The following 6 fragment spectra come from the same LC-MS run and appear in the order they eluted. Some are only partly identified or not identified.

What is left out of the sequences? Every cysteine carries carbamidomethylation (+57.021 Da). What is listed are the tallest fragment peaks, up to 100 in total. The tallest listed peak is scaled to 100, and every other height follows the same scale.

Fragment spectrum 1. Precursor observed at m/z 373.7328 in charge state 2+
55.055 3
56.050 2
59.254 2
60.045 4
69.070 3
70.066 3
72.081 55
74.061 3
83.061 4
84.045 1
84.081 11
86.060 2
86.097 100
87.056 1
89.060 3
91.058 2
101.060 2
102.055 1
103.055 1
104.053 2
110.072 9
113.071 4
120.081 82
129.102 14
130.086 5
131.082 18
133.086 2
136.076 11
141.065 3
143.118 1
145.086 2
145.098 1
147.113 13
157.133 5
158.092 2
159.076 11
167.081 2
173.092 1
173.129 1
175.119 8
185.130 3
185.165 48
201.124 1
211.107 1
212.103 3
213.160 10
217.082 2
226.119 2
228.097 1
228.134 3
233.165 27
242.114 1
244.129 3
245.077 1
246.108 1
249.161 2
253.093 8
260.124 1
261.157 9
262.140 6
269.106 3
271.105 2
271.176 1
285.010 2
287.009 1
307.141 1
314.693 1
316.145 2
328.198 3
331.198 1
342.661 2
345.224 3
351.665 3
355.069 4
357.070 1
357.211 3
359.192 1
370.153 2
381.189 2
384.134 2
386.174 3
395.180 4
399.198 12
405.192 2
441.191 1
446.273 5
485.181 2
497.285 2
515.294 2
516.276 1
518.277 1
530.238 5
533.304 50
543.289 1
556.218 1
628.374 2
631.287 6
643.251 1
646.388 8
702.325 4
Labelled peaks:
86.10	imm(L/I)
72.08	imm(V)
533.30	y5
185.17	a2
131.08	int. TG-CO
159.08	int. TG
213.16	b2
646.39	y6
175.12	y1
446.27	y4
60.05	imm(S)
345.22	y3
74.06	imm(T)
328.20	y3-NH3
141.07	int. TG-H2O
628.37	y6-H2O
158.09	y1-NH3
515.29	y5-H2O
246.11	int. STG
516.28	y5-NH3
173.13	int. LS-CO
314.69	y6-H2O^2+
201.12	int. LS
271.18	y2-NH3
359.19	int. LSTG
228.10	int. STG-H2O
Putative peptide: VLSTGIR picked at isotope +1 98%

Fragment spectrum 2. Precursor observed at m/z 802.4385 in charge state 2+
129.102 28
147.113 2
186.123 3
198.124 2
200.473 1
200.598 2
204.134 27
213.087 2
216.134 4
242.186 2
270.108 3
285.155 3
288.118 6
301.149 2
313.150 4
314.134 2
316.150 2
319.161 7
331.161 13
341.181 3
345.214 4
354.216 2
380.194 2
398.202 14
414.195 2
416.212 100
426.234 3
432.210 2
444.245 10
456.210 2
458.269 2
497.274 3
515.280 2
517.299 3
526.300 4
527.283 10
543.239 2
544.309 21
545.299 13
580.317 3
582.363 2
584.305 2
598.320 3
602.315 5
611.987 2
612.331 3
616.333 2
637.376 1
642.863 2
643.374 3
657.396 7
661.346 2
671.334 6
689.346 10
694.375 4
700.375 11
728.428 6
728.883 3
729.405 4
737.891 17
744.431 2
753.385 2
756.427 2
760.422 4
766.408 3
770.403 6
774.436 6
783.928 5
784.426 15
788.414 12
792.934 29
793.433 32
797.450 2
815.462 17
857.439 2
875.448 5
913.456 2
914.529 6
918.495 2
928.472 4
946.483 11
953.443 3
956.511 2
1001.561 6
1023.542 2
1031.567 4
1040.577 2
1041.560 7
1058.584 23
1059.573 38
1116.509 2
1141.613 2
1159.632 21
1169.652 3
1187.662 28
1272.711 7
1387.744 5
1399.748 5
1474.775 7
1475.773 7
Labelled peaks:
416.21	y4
1059.57	b11
793.43	p-H2O^2+ isotope
792.93	p-H2O^2+
1187.66	b12
129.10	y1-H2O
204.13	y2
1058.58	y11
1159.63	y12
544.31	y5
815.46	y8
737.89	y15^2+
398.20	y4-H2O
545.30	b5
331.16	b3
788.41	b8
700.38	b14^2+
946.48	b10
444.25	b4
527.28	b5-H2O
689.35	b7
1475.77	y15 isotope
319.16	y3
1272.71	y13
1474.78	y15
1041.56	b11-H2O
657.40	y6
671.33	b7-H2O
728.43	y7
914.53	y9
1001.56	y10
770.40	b8-H2O
1387.74	y14
875.45	b9
602.32	b6
1399.75	b14
313.15	b3-H2O
928.47	b10-H2O
216.13	b2
526.30	y5-H2O
760.42	a8
1031.57	a11
694.38	y14^2+
728.88	b15^2+
426.23	b4-H2O
517.30	a5
270.11	int. PDG
1169.65	b12-H2O
341.18	int. KPD
186.12	y2-H2O
580.32	y12^2+
213.09	int. PD
857.44	b9-H2O
316.15	int. SDL
147.11	y1
242.19	int. LK
314.13	b3-NH3
198.12	b2-H2O
584.31	b6-H2O
301.15	y3-H2O
1040.58	y11-H2O
642.86	b13^2+
918.50	a10
1141.61	y12-H2O
661.35	a7
797.45	y8-H2O
Putative peptide: KSDLTGSVSALKPDGK picked at isotope +1 99%

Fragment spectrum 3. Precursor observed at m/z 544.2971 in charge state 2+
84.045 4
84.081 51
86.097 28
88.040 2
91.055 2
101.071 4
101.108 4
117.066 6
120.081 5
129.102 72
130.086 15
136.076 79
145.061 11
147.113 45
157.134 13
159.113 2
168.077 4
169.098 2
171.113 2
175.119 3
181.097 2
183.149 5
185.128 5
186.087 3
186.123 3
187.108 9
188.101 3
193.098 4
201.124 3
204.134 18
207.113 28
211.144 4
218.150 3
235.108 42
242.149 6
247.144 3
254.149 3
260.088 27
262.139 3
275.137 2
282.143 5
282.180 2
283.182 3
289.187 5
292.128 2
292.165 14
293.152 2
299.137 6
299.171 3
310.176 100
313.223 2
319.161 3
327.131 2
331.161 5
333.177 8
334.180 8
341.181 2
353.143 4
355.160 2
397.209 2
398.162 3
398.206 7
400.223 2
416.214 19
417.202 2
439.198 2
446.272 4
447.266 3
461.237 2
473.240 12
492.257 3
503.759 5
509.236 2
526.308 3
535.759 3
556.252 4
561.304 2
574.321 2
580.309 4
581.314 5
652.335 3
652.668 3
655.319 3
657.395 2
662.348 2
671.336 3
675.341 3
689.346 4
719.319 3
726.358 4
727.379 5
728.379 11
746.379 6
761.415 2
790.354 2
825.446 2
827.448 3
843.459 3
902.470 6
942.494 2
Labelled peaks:
86.10	imm(L/I)
157.13	a2
746.38	y7
902.47	y9
242.15	b3
185.13	b2
446.27	y4
175.12	y1
675.34	y6
88.04	imm(D)
561.30	y5
Putative peptide: ALGVANDGITR picked at isotope +1 65%

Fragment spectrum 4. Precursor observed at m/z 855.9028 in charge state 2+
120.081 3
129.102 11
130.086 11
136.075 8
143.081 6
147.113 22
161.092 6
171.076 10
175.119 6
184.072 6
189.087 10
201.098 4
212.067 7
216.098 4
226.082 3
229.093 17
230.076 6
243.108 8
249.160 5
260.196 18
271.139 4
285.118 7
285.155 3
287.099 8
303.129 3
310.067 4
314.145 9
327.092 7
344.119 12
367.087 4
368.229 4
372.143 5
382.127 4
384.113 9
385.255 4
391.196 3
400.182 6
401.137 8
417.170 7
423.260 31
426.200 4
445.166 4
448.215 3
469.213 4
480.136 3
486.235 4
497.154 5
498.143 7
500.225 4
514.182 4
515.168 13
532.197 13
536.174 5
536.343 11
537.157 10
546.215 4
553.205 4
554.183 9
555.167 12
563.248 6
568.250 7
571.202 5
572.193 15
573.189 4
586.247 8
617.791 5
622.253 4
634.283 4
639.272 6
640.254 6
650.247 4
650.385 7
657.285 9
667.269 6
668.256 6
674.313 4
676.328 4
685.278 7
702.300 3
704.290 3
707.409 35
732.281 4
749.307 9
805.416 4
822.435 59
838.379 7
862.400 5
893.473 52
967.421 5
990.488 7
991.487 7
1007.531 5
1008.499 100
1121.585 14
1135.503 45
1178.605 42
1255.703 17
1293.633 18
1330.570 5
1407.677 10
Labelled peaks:
1008.50	y9
822.44	y7
893.47	y8
1178.61	y11
707.41	y6
423.26	y3
147.11	y1
1293.63	y12
260.20	y2
229.09	int. NN
572.19	b6-NH3
1121.59	y10
532.20	b5
515.17	b5-NH3
344.12	int. NND
129.10	y1-H2O
130.09	y1-NH3
536.34	y4
189.09	b2
171.08	b2-H2O
1407.68	y13
136.08	imm(Y)
287.10	int. NDG
685.28	b7-NH3
991.49	y9-H2O isotope
990.49	y9-H2O
417.17	b4
650.39	y5
285.12	b3-H2O
161.09	a2
230.08	int. ND
400.18	int. NDGI
674.31	a7
805.42	y7-NH3
216.10	int. TN
445.17	int. TNND
201.10	int. NN-CO
702.30	b7
285.16	int. GNL
303.13	b3
448.22	int. GNLY
391.20	int. NLY
Putative peptide: STNNDGIDAN(+0.98)GNLYIK picked at isotope +1 90%

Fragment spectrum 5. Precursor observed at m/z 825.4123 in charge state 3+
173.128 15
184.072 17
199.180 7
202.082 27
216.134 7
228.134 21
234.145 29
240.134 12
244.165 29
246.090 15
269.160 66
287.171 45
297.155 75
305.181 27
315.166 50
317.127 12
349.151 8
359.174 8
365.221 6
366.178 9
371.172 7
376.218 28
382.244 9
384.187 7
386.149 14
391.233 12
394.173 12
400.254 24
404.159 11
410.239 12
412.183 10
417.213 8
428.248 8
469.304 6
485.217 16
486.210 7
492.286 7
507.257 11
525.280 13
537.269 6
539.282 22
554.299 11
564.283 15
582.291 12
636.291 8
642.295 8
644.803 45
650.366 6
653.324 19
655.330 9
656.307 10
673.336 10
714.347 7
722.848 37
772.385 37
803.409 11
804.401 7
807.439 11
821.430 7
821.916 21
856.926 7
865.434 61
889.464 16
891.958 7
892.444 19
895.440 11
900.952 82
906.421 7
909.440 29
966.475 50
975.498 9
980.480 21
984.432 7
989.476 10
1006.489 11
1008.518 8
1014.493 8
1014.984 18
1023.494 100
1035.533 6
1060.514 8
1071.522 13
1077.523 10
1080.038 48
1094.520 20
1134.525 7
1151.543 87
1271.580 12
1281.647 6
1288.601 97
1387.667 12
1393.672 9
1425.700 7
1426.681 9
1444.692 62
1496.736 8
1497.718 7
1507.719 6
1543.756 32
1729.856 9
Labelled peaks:
1023.49	y21^2+
1288.60	y13
1151.54	y12
900.95	y19^2+
297.16	b4-H2O
1444.69	y15
865.43	y18^2+
966.48	y20^2+
315.17	b4
1080.04	y22^2+
287.17	y3-H2O
644.80	y13^2+
772.39	y16^2+
722.85	y15^2+
1543.76	y16
909.44	y9
234.15	y2
376.22	y4
202.08	b3
305.18	y3
400.25	a5
539.28	y5
821.92	y17^2+
980.48	y10
228.13	int. IN
1094.52	y11
892.44	y19-NH3^2+
653.32	y6
1014.98	y21-NH3^2+
184.07	b3-H2O
246.09	int. NM
1071.52	y22-NH3^2+
410.24	b5-H2O
317.13	int. NMA
1387.67	y14
1271.58	y13-NH3
404.16	int. NMAS
656.31	b7-NH3
673.34	b7
1426.68	y15-H2O
1729.86	y18
359.17	int. INM
428.25	b5
1014.49	y21-H2O^2+
349.15	int. ANY
1134.53	y12-NH3
216.13	y2-H2O
856.93	y18-NH3^2+
Putative peptide: GGSIINMASVVGVHGNAGQANYAASK picked at isotope +1 99%

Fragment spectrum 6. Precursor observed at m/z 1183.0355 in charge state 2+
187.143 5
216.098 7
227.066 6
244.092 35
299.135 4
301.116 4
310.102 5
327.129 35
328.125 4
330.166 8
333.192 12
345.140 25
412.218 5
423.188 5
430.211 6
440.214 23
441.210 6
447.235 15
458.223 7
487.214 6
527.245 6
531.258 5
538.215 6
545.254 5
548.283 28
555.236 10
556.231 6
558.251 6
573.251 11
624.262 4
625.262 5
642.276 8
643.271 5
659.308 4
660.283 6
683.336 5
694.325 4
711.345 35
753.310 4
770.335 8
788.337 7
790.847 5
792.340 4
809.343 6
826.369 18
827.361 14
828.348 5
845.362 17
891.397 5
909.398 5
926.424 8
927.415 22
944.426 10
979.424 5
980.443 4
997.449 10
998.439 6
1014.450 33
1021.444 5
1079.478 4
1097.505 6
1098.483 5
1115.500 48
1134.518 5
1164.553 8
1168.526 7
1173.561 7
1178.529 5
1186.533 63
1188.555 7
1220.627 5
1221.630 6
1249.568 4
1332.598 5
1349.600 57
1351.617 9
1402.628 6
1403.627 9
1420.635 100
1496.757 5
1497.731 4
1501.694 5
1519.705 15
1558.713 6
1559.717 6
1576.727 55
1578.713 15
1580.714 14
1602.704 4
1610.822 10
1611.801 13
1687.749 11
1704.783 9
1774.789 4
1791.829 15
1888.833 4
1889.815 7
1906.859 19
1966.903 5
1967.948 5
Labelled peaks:
1420.64	y12
1186.53	y10
1349.60	y11
1576.73	y14
1115.50	y9
244.09	b2
327.13	b3-H2O
711.35	y5
1014.45	y8
548.28	y4
345.14	b3
440.21	b4-H2O
927.42	y7
1906.86	y17
826.37	y6
845.36	b8
447.24	y3
1519.71	y13
1791.83	y16
333.19	y2
573.25	b5
1687.75	y15-NH3
555.24	b5-H2O
944.43	b9
997.45	b10-H2O
1403.63	y12-H2O isotope
1704.78	y15
642.28	b6-H2O
330.17	int. TLD
770.34	b7-H2O
926.42	b9-H2O
1168.53	y10-H2O
1889.82	y17-NH3
216.10	a2
788.34	b7
458.22	b4
227.07	b2-NH3
660.28	b6
1402.63	y12-H2O
998.44	b10-NH3
809.34	y6-NH3
1559.72	y14-H2O isotope
430.21	y3-NH3
1558.71	y14-H2O
531.26	y4-NH3
1501.69	y13-H2O
1332.60	b13-H2O
545.25	a5
1178.53	b11
423.19	int. YATS
1774.79	y16-NH3
694.33	y5-NH3
1888.83	y17-H2O
1249.57	b12
Putative peptide: DQTLDSQGVAYATSTDYTNWK picked at isotope +1 99%

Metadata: Taxonomy: Segatella baroniae B14. Sample details: strain: B14; material: cells; medium: M2-B. Protease: trypsin. MS2 spectra: HCD, acquired on Q Exactive HF.